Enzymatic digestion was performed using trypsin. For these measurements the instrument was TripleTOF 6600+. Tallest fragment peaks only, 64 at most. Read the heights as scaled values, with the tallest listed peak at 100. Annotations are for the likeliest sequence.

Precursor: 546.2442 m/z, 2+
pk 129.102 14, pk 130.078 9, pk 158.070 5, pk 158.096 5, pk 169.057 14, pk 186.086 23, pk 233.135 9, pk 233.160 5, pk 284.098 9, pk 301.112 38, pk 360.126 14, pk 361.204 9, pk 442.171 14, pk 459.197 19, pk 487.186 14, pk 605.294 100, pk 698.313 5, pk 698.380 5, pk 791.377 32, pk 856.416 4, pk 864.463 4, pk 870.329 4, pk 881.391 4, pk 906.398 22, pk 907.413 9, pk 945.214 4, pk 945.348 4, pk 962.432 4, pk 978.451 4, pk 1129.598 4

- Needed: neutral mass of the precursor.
  Take the m/z, subtract 1.00728, multiply what remains by 2, and you get 1090.474 Da.

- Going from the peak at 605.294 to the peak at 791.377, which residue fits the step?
  Observed 186.083, residue mass 186.079, matched to tryptophan (W).

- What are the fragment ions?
  y3	361.204
y5	605.294
y6	791.377
y7	906.398
b2	186.086
b3	301.112
b4	487.186
y1-H2O	129.102
b2-NH3	169.057
a4	459.197

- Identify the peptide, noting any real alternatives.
    ANDWPM[+15.9949]DVK, probability 99%

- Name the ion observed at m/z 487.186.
  The peak at m/z 487.186 is assigned to b4, which represents the first 4 residues (ANDW), charge 1+.

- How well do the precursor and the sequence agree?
  The m/z should be 546.2449 in theory, so the error is -1.4 ppm.

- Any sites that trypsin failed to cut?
  None.

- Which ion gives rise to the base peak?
  m/z 605.294 = y5; the last 5 residues (PMDVK), charge 1+.